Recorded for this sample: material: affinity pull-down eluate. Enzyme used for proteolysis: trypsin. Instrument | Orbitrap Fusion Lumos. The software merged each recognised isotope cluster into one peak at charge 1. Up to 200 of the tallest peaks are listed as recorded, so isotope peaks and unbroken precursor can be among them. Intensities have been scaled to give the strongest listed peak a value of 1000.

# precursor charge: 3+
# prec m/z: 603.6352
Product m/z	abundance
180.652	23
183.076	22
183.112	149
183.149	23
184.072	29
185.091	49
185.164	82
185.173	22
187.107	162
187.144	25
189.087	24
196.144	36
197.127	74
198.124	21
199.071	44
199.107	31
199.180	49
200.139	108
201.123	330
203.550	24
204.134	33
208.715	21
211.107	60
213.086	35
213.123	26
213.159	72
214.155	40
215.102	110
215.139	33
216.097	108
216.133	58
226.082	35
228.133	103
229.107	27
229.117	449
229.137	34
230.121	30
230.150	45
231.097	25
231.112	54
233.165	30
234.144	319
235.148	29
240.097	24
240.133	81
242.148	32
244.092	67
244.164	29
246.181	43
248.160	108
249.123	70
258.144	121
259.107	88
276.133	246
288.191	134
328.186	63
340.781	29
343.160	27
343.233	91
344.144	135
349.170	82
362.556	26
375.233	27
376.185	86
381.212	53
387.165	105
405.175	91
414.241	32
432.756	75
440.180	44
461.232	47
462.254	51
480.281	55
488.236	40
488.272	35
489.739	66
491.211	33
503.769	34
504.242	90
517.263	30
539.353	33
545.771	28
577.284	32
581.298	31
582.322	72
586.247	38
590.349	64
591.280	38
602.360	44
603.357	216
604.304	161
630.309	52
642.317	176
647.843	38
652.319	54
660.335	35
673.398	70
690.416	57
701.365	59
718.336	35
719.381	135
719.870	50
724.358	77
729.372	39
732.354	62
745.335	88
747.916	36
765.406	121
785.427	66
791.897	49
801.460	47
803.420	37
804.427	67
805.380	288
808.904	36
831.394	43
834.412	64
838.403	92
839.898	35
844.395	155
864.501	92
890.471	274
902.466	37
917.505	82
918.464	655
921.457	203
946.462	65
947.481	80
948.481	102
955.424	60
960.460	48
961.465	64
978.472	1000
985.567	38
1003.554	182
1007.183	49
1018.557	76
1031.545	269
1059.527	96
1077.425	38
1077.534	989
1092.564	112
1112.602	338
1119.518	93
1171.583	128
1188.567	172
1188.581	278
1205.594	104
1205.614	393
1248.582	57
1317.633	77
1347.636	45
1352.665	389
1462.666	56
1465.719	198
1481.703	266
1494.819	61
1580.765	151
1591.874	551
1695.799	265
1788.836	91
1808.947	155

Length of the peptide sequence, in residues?
The peptide has 16 residues.

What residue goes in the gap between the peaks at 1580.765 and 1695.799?
That is a gap of 115.034, so it matches aspartate (D) (residue mass 115.027).

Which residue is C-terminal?
Lysine (K)

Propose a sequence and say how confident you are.
IDVEFQVGSDEKLDSK
Estimated confidence: very strong, 99%

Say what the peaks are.
y9 at 978.472; y10 at 1077.534; b2 at 229.117; y12 at 1352.665; a2 at 201.123; y2 at 234.144; y13 at 1481.703; y15 at 1695.799; y8 at 921.457; y11-NH3 at 1188.567; y14 at 1580.765; internal DVE at 344.144; internal EFQ-H2O at 387.165; y11 at 1205.594; y10-H2O at 1059.527; internal EFQ at 405.175; internal VEFQ at 504.242; internal VEF at 376.185; y3 at 349.170; y9(2+) at 489.739; y5 at 590.349; y7 at 834.412; b3 at 328.186; b6 at 732.354; b2-H2O at 211.107; y2-H2O at 216.133; y4 at 462.254; y9-H2O at 960.460; y8(2+) at 461.232; b12 at 1347.636; y15-NH3(2+) at 839.898; internal DVEF at 491.211; b2 isotope at 230.121; y2 isotope at 235.148

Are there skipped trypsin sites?
1 found, after K12.

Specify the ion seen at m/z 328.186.
The signal at m/z 328.186 is annotated b3: the first 3 residues (IDV), charge 1+.